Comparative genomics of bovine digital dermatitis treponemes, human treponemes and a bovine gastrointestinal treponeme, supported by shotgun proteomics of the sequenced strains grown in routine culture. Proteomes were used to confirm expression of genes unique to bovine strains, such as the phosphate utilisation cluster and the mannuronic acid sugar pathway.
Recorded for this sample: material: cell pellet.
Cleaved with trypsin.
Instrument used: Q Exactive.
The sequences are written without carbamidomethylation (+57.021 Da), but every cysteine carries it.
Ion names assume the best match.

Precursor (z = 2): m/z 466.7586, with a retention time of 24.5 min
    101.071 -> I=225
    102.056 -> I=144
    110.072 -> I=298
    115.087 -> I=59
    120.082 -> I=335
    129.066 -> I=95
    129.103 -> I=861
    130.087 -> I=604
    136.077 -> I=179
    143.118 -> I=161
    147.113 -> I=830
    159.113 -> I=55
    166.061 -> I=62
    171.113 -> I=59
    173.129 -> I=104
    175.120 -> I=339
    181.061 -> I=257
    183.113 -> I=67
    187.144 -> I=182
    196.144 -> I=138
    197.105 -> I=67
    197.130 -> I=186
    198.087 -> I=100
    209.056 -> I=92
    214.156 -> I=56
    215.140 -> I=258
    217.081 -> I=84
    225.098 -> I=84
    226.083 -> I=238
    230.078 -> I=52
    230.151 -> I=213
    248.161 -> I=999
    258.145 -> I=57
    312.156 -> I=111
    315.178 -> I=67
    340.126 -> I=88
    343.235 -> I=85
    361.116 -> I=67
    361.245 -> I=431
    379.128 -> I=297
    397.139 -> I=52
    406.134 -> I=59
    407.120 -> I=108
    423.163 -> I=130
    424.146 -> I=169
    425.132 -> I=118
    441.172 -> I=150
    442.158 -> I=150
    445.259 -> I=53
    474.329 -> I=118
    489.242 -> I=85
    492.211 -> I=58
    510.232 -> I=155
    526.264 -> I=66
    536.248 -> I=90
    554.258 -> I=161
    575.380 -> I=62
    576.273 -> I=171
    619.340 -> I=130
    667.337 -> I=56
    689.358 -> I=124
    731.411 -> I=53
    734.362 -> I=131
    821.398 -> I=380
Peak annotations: 101.071 [a1]; 129.103 [y1-H2O]; 130.087 [y1-NH3]; 147.113 [y1]; 225.098 [b2-H2O]; 226.083 [b2-NH3]; 230.151 [y2-H2O]; 248.161 [y2]; 340.126 [b3-H2O]; 343.235 [y3-H2O]; 361.245 [y3]; 441.172 [b4-H2O]; 442.158 [b4-NH3]; 474.329 [y4]; 554.258 [b5-H2O]; 575.380 [y5]; 667.337 [b6-H2O]
Peptide: QNDTILTK (0.99)
Mods: none
Elemental formula: C39H69N11O15
Precursor mass error: +5.6 ppm
Bond coverage: 5 of 7
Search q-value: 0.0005
From protein: 4-alpha-L-fucosyltransferase (HMPREF9195_00275, A0AA87TH37)
Measured neutral mass: 931.503 Da